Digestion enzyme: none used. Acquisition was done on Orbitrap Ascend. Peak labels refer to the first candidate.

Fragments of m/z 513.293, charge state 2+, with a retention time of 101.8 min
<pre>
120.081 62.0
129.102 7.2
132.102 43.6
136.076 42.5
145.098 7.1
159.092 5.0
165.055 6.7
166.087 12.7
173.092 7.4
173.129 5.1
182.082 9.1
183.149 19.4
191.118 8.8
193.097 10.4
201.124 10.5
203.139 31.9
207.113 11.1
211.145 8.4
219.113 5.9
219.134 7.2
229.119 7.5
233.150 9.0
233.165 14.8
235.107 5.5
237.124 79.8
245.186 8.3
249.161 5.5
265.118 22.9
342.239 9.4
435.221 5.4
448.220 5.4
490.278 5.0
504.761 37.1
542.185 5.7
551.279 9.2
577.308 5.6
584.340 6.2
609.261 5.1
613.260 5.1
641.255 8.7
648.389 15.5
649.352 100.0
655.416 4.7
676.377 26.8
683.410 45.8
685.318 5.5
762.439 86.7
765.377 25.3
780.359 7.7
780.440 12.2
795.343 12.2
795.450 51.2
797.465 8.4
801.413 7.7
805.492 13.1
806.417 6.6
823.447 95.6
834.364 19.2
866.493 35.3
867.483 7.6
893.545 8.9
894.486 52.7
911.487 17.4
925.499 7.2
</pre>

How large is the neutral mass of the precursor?
It is 1024.571 Da, since (m/z − 1.00728) × 2 gives that value.

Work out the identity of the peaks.
120.081 (imm. F), 132.102 (y1), 136.076 (imm. Y), 193.097 (a2), 203.139 (y2), 490.278 (b4), 577.308 (b5), 676.377 (b6), 795.450 (a7), 805.492 (y7), 806.417 (b7-17), 823.447 (b7), 866.493 (a8), 894.486 (b8)

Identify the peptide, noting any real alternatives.
GYLRSVFAL
Est. probability: 99%
Close rivals: none

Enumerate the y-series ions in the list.
y1, y2 and y7.